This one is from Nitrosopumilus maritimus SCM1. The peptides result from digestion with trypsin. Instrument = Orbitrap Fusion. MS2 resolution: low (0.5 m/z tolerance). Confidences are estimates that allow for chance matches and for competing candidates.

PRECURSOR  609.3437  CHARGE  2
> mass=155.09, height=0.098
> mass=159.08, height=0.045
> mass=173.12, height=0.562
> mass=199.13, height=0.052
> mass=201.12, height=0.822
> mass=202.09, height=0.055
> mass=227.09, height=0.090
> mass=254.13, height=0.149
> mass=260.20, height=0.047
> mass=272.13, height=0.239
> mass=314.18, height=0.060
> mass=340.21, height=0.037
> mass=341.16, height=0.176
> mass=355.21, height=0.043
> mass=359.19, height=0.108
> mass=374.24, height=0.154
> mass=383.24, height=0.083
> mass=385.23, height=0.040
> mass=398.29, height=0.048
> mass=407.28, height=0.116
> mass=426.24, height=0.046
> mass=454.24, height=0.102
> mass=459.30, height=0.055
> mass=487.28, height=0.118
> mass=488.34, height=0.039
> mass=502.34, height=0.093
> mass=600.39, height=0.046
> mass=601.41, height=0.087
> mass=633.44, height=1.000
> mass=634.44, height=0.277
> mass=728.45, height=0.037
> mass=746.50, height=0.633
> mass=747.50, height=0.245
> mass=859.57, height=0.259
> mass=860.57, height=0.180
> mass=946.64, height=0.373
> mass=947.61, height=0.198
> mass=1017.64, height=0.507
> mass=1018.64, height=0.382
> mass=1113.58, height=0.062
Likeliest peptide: AEASILPEFLK (0.99)
Calculated monoisotopic mass: 1216.6703 Da
Mass error: +2.1 ppm
Intensity explained: 83%
Bonds covered: 7 of 10
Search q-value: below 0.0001
Source protein: Proton-translocating NADH-quinone oxidoreductase, chain L (Nmar_0285, A9A3Z7)
Order not shown by the fragments: A1-E2, P7-E8, L10-K11
Identified fragments: [(173.12, "a2"), (201.12, "b2"), (254.13, "b3-H2O"), (260.20, "y2"), (272.13, "b3"), (341.16, "b4-H2O"), (359.19, "b4"), (407.28, "y3"), (454.24, "b5-H2O"), (600.39, "parent-H2O++"), (633.44, "y5"), (634.44, "y5 isotope"), (728.45, "y6-H2O"), (746.50, "y6"), (747.50, "y6 isotope"), (859.57, "y7"), (860.57, "y7 isotope"), (946.64, "y8"), (947.61, "y8 isotope"), (1017.64, "y9"), (1018.64, "y9 isotope")]